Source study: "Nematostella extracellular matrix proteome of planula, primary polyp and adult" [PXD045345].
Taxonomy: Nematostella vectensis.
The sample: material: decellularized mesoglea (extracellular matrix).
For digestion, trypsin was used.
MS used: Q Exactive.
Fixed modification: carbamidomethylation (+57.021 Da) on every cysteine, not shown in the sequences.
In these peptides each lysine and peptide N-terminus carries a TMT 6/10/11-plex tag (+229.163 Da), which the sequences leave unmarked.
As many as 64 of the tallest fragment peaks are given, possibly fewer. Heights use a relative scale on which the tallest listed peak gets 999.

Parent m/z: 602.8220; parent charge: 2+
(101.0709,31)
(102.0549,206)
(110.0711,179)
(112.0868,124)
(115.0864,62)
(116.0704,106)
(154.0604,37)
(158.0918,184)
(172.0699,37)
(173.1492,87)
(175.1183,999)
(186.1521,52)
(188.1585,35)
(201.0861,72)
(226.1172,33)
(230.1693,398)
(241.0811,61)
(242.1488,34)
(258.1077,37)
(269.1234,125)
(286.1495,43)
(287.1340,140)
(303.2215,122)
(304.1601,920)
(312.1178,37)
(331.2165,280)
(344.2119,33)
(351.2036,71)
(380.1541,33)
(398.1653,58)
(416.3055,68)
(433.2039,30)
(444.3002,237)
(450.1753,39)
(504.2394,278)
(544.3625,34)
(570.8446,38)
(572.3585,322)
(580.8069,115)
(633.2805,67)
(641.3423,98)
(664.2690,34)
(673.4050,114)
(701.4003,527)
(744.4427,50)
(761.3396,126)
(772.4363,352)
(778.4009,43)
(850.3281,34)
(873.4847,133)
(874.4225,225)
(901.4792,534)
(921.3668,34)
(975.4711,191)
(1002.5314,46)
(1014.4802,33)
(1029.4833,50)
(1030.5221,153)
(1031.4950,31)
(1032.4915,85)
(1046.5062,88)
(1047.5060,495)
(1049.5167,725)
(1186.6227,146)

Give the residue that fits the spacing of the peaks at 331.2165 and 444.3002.
The match is leucine or isoleucine (L/I): gap 113.0837, residue mass 113.0841.

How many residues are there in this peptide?
8 residues long.

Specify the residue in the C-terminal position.
The residue is arginine (R).

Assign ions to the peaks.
[(175.1183, "y1 +R"), (304.1601, "y2 +E"), (433.2039, "y3 +E"), (504.2394, "y4 +A"), (633.2805, "y5 +E"), (761.3396, "y6 +Q"), (874.4225, "y7 +I"), (331.2165, "b1 +T"), (444.3002, "b2 +I"), (572.3585, "b3 +Q"), (701.4003, "b4 +E"), (772.4363, "b5 +A"), (901.4792, "b6 +E"), (1030.5221, "b7 +E"), (158.0918, "y1-NH3"), (286.1495, "y2-H2O"), (287.1340, "y2-NH3"), (303.2215, "a1"), (416.3055, "a2"), (544.3625, "a3"), (673.4050, "a4"), (744.4427, "a5"), (873.4847, "a6"), (1002.5314, "a7"), (201.0861, "int(EA)"), (242.1488, "int(IQ)"), (258.1077, "int(QE)"), (101.0709, "imm(Q)"), (102.0549, "imm(E)"), (112.0868, "imm(R-NH3)"), (230.1693, "tag ion")]

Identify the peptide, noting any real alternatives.
TIQEAEER (99%)

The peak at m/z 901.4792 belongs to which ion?
m/z 901.4792 is labelled b6, which refers to the first 6 residues (TIQEAE), charge 1+.

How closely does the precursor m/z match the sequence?
The mass error is -0.3 ppm, as the calculated m/z is 602.8222.

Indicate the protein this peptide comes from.
HMG box domain-containing protein (NEMVEDRAFT_v1g185184, A7S3C7), residues 194 to 201.